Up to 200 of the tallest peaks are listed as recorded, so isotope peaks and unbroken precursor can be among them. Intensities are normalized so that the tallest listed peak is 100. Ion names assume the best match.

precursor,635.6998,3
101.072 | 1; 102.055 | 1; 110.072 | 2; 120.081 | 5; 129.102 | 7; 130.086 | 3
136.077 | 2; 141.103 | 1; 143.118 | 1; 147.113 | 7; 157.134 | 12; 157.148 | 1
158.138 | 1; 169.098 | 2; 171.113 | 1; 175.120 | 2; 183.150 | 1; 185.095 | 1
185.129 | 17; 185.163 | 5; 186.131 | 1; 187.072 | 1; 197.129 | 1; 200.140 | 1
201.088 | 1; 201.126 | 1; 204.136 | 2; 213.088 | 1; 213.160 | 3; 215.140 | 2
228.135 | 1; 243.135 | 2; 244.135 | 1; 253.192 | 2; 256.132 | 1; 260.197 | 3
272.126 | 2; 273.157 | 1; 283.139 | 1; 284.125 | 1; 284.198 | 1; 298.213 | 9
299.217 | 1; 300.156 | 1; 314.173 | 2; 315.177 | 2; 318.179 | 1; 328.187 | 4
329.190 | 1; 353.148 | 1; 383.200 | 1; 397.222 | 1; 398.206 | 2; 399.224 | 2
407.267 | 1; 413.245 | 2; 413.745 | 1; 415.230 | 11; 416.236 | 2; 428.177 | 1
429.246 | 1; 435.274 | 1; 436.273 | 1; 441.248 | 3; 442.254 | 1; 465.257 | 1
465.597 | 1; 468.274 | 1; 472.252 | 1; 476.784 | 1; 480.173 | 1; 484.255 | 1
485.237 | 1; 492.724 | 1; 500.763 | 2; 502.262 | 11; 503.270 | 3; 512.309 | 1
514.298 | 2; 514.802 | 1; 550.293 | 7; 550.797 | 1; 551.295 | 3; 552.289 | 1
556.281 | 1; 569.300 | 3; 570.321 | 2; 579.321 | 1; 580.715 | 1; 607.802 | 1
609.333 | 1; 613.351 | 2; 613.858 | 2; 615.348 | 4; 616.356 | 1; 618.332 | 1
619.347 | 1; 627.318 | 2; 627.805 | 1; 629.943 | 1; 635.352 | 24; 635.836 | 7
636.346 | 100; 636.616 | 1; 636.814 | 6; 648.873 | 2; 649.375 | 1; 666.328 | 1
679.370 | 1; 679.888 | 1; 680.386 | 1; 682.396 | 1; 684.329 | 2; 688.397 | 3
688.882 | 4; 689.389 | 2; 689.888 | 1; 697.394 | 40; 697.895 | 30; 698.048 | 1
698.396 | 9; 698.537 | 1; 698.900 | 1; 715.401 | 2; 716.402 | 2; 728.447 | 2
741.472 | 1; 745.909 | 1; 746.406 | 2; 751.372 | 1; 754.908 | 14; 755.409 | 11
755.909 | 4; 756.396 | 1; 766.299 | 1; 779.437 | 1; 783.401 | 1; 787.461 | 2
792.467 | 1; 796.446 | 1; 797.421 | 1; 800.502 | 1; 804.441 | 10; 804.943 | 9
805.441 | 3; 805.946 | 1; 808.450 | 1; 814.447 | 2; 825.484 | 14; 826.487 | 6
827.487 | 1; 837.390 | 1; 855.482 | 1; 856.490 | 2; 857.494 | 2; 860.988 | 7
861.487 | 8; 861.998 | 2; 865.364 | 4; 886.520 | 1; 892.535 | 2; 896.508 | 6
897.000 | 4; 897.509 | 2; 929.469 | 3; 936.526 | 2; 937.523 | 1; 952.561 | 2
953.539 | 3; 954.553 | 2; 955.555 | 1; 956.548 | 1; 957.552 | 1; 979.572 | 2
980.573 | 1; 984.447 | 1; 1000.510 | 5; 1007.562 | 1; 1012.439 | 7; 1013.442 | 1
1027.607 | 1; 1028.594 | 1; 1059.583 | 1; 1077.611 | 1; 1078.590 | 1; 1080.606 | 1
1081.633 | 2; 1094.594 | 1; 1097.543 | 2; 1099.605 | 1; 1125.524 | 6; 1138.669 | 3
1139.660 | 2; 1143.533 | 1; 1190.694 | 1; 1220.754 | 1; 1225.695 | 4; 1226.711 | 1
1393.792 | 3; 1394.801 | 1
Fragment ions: 147.113 is y1 +K; 204.136 is y2 +G; 318.179 is y3 +N; 415.230 is y4 +P; 502.262 is y5 +S; 615.348 is y6 +L; 825.484 is y8 +PL; 413.245 is y8 2+; 953.539 is y9 +Q; 1081.633 is y10 +K; 1138.669 is y11 +G; 1225.695 is y12 +S; 613.351 is y12 2+; 648.873 is y13 2+ +A; 1393.792 is y14 +P; 697.394 is y14 2+; 754.908 is y15 2+ +D; 804.441 is y16 2+ +V; 860.988 is y17 2+ +I; 896.508 is y18 2+ +A; 185.129 is b2 +LA; 298.213 is b3 +I; 512.309 is b5 +VD; 952.561 is b10; 476.784 is b10 2+; 1080.606 is b11 +Q; 129.102 is y1-H2O; 130.086 is y1-NH3; 397.222 is y4-H2O; 398.206 is y4-NH3; 484.255 is y5-H2O; 485.237 is y5-NH3; 808.450 is y8-NH3; 936.526 is y9-NH3; 468.274 is y9-H2O 2+; 688.397 is y14-H2O 2+; 688.882 is y14-NH3 2+; 745.909 is y15-H2O 2+; 746.406 is y15-NH3 2+; 157.134 is a2; 141.103 is int PA-CO; 169.098 is int PA; 185.163 is int IV-CO; 201.126 is int LS; 213.088 is int DP; 213.160 is int IV; 256.132 is int PAS; 273.157 is int SGK; 284.125 is int DPA; 284.198 is int AIV; 328.187 is int IVD; 399.224 is int AIVD; 441.248 is int PASGK; 101.072 is imm Q; 158.138 is a2 M+1; 186.131 is b2 M+1; 299.217 is b3 M+1; 329.190 is int IVD M+1; 413.745 is y8 2+ M+1; 416.236 is y4 M+1; 442.254 is int PASGK M+1; 613.858 is y12 2+ M+1; 616.356 is y6 M+1; 649.375 is y13 2+ M+1; 689.389 is y14-NH3 2+ M+1; 689.888 is y14-NH3 2+ M+2; 697.895 is y14 2+ M+1; 698.396 is y14 2+ M+2; 698.900 is y14 2+ M+3; 755.409 is y15 2+ M+1; 755.909 is y15 2+ M+2; 804.943 is y16 2+ M+1; 805.441 is y16 2+ M+2; 805.946 is y16 2+ M+3; 826.487 is y8 M+1; 827.487 is y8 M+2; 861.487 is y17 2+ M+1; 937.523 is y9-NH3 M+1; 1394.801 is y14 M+1
Plausible peptides:
1) LAIVDPASGKQPLLSPNGK [99%]
Mass error: +2.3 ppm
Cleavages seen: 17 of 18
Protein: asparagine synthase (glutamine-hydrolyzing) (Celly_2290, F0RGB9)
Protein's organism: Cellulophaga lytica
Measured neutral mass: 1904.078 Da
Residues the ladder does not order: P12-L13

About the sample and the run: Species listed for the study: Cellulophaga lytica and Pseudosulfitobacter pseudonitzschiae. The protease here was trypsin. Instrument: Orbitrap Exploris 480, HCD.